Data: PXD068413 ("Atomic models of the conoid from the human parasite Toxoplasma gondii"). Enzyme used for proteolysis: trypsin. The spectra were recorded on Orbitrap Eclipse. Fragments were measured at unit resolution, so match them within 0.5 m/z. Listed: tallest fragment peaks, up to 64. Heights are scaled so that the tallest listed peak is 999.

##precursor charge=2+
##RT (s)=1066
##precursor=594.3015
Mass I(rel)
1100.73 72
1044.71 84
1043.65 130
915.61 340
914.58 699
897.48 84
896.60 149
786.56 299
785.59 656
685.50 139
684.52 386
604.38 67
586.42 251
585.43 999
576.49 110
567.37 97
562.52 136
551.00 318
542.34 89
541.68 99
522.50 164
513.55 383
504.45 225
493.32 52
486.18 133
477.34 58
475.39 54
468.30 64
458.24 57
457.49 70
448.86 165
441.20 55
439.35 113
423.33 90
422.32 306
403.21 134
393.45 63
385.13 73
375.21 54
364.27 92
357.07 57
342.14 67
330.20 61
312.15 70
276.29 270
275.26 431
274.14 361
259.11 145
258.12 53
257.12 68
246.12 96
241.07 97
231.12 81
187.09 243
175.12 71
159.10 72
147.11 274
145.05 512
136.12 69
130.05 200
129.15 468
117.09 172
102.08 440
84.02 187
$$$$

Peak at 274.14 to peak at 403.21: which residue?
Here the gap is 129.07, a match for glutamate (E) with its residue mass of 129.04.

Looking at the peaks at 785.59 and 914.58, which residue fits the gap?
Gap 128.99: glutamate (E), residue mass 129.04.

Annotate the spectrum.
147.11 (y1), 275.26 (y2), 422.32 (y3), 684.52 (y5), 785.59 (y6), 393.45 (y6++), 914.58 (y7), 1043.65 (y8), 522.50 (y8++), 1100.73 (y9), 551.00 (y9++), 145.05 (b2), 274.14 (b3), 403.21 (b4), 129.15 (y1-H2O), 567.37 (y4-H2O), 896.60 (y7-H2O), 448.86 (y7-H2O++), 385.13 (b4-H2O), 486.18 (b5-H2O), 117.09 (a2), 246.12 (a3), 375.21 (a4), 136.12 (Imm-Y), 423.33 (y3 13C), 685.50 (y5 13C), 786.56 (y6 13C), 915.61 (y7 13C), 1044.71 (y8 13C)

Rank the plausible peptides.
SGEETVYFKK
Match confidence: 99%
Competing matches: nothing close